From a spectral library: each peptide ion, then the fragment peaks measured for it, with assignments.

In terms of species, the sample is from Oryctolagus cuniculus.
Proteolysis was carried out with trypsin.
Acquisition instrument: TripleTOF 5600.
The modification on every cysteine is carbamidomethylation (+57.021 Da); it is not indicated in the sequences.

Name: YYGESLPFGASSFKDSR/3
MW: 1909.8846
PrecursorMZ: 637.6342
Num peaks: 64
110.072 14
120.081 42 immonium F
129.101 22
133.085 16
134.085 7
136.077 100 immonium Y
173.127 9
175.122 10 y1
187.070 12 GE internal
199.072 6 ES-H2O internal
201.090 11
205.098 12 FG internal
217.083 7 ES internal
217.133 19 PF-CO internal
221.091 7 YG internal
227.105 7
231.104 6
245.130 11 PF internal
249.062 7
251.155 6
254.119 7
256.094 26 GES-H2O internal
257.139 7
258.121 16
259.096 7
262.150 51 y2
274.103 22 GES internal
276.144 7
285.167 7
286.150 6
289.160 7
299.138 52 a2
302.146 15
308.156 6
316.140 8
341.175 8
369.148 6
373.187 9 PFGA internal
377.172 9 y3
377.228 6
439.180 7
505.276 8 y4
510.265 7
551.277 8 y10++
555.242 7
562.279 7
564.302 7
599.796 19 y11++
607.292 8
652.348 11 y5
656.348 7 y12++
704.334 8
721.342 12
739.388 13
826.415 21 y7
857.435 11
868.483 10
897.436 11 y8
937.456 8
954.458 61 y9
986.453 12
1101.531 35 y10
1181.549 10 y11-NH3
1198.584 88 y11
Match confidence: secure, 99%

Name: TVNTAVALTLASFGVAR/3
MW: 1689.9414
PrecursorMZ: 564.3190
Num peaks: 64
120.080 14 immonium F
132.101 7
155.082 10
157.096 9 GV internal
158.093 7 y1-NH3
173.128 46 a2
175.120 17 y1
187.144 11
198.090 8
199.177 12
201.123 24 b2
207.113 11 SF-CO internal
216.096 31 NT internal
226.156 11
229.129 16 y2-NH3
235.106 12 SF internal
247.130 10
254.148 24
268.167 8
269.121 16
272.158 9
287.132 14
292.126 18
297.156 10 b3-H2O
315.168 11 b3
337.186 16
338.181 8
345.159 8
345.216 8
355.197 10
363.164 11 ASFG internal
367.224 13
369.181 8
373.196 8
383.191 20
385.223 12 y4-NH3
386.203 16 VNTA internal
398.202 10 b4-H2O
402.245 48 y4
416.226 11
426.228 11
451.226 15
452.213 8
454.226 15
457.251 7
469.242 17 b5-H2O
487.253 11 b5
532.285 8 y5-NH3
539.320 13
540.277 12
549.313 38 y5
567.321 10
568.307 18 b6-H2O
586.320 9 b6
636.344 100 y6
639.347 15 b7-H2O
657.350 7 b7
689.373 8 y7-H2O
707.380 83 y7
820.465 37 y8
853.494 7 b9-H2O
921.518 46 y9
1034.601 10 y10
1105.638 20 y11
Match confidence: secure, 99%

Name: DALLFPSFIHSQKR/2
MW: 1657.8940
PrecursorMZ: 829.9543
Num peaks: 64
110.070 3 immonium H
120.080 5 immonium F
129.102 4
159.081 3
175.120 3 y1
185.085 2
187.071 12 b2
199.181 2
225.095 3
233.168 2
235.116 2
240.133 3
251.150 2 IH internal
255.138 4
263.102 4
272.164 10 a3
286.195 2
289.121 2
300.155 36 b3
301.162 2
303.216 2 y2
314.149 7 FPS-H2O internal
328.183 2
332.157 7 FPS internal
334.137 4
353.161 2
376.187 3
385.250 2
398.216 2 FIH internal
402.211 2
413.239 8 b4
417.249 3
431.269 2 y3
445.239 4
447.229 3
501.286 4 y4-NH3
515.289 2
518.297 10 y4
554.298 4
564.297 3
582.305 3 PSFIH internal
594.338 2
638.341 4 y5-NH3
655.359 14 y5
663.339 2
768.451 7 y6
772.341 2
779.374 2
797.401 2
799.385 2
915.514 4 y7
925.475 4
1002.555 9 y8
1003.539 3
1039.562 2
1081.558 3
1081.623 4
1082.577 10 y9-NH3
1099.588 6
1099.597 100 y9
1228.658 3 b11
1246.662 25 y10
1247.683 6
1359.764 7 y11
Match confidence: secure, 99%

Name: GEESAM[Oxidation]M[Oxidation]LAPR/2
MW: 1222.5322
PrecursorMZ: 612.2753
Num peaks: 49
110.073 56
129.103 37
141.065 37
159.081 54
175.113 27
187.073 37 b2
207.025 27
221.083 64
227.116 27
255.146 55 y2-NH3
266.995 100
268.996 37
272.170 92 y2
281.048 46
332.703 27
343.211 82 y3
355.070 46
356.067 74
357.066 64
401.996 37
428.198 27
456.290 46 y4
482.258 27
510.338 18
512.305 18
537.258 18
539.337 37
583.284 27
603.291 27
622.357 37
680.320 27
686.358 92 y6-CH4SO
693.401 37
750.351 18 y6
757.419 37
780.440 73
817.347 18
821.403 27 y7
844.447 46
867.459 18
884.465 29
891.456 23
891.511 18
908.425 18 y8
939.518 18
973.483 64
1019.378 9
1019.437 9
1293.466 10
Match confidence: secure, 99%

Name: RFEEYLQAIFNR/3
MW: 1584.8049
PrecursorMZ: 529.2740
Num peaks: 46
120.083 16 immonium F
123.120 8
133.089 20
136.078 27 immonium Y
137.076 8
154.094 8
157.123 8
181.119 8
182.096 8
200.113 8
209.096 8
251.129 8
254.120 12
259.151 20
272.140 16 y2-NH3
365.711 8
405.223 8 a3
433.224 25 b3
436.227 43 y3
511.240 12
517.232 12
534.272 28
549.315 23 y4
562.260 100 b4
620.356 58 y5
680.294 16
697.332 46 a5
725.318 84 b5
730.398 12
731.394 23 y6-NH3
748.384 20
748.442 12
749.416 8
810.426 23
826.446 12
838.401 24 b6
838.460 4
861.478 8 y7
938.503 12
966.466 8 b7
992.494 8
1009.475 4
1009.549 12
1066.642 8
1169.507 4
1207.475 4
Match confidence: secure, 99%